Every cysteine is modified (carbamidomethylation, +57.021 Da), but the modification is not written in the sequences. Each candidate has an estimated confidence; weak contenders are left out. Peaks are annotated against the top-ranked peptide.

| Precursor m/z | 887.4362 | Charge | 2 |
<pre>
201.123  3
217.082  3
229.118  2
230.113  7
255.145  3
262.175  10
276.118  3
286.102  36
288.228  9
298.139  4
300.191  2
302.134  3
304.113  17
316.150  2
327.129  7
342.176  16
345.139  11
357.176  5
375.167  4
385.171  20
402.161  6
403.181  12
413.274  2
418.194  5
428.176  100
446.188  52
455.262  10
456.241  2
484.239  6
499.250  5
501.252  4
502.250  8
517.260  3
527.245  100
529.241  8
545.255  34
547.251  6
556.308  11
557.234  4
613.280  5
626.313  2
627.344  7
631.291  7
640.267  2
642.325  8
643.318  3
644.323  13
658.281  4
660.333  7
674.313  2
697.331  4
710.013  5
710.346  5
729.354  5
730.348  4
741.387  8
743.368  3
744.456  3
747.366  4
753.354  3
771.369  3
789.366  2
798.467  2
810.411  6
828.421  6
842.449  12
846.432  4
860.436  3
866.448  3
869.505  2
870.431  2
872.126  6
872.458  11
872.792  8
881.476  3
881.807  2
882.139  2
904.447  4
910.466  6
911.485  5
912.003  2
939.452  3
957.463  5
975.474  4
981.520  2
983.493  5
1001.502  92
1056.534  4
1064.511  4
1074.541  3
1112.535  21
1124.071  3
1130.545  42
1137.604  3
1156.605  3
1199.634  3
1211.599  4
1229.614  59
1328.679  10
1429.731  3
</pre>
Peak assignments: 201.123 = int(TV) | 217.082 = int(DT) | 229.118 = int(VE) | 230.113 = b2 | 255.145 = y2 | 286.102 = int(SDT-H2O) | 298.139 = int(DTV-H2O) | 300.191 = int(TVV) | 304.113 = int(SDT) | 316.150 = int(DTV) | 327.129 = b3-H2O | 342.176 = y3 | 345.139 = b3 | 375.167 = int(PYN) | 403.181 = int(SDTV) | 418.194 = a4 | 428.176 = b4-H2O | 446.188 = b4 | 455.262 = y4 | 501.252 = y9++ | 517.260 = a5 | 527.245 = b5-H2O | 545.255 = b5 | 547.251 = int(PYNAT) | 556.308 = y5 | 626.313 = b6-H2O | 627.344 = y6 | 644.323 = b6 | 660.333 = int(PYNATL) | 741.387 = y7 | 904.447 = y8 | 983.493 = y9-H2O | 1001.502 = y9 | 1112.535 = y10-H2O | 1130.545 = y10 | 1211.599 = y11-H2O | 1229.614 = y11 | 1328.679 = y12 | 1429.731 = y13
Plausible peptides: {"[+43.0058]-VSDTVVEPYNATLSVH": 0.99}
Modified residues: carbamylation on the N-terminus | Theoretical neutral mass: 1772.8581 Da | Mass error: -0.1 ppm | Share of listed intensity explained: 72% | Bond coverage: 13 of 15 | Measured neutral mass: 1772.858 Da

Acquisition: The sample is from Homo sapiens. Fragmentation = HCD.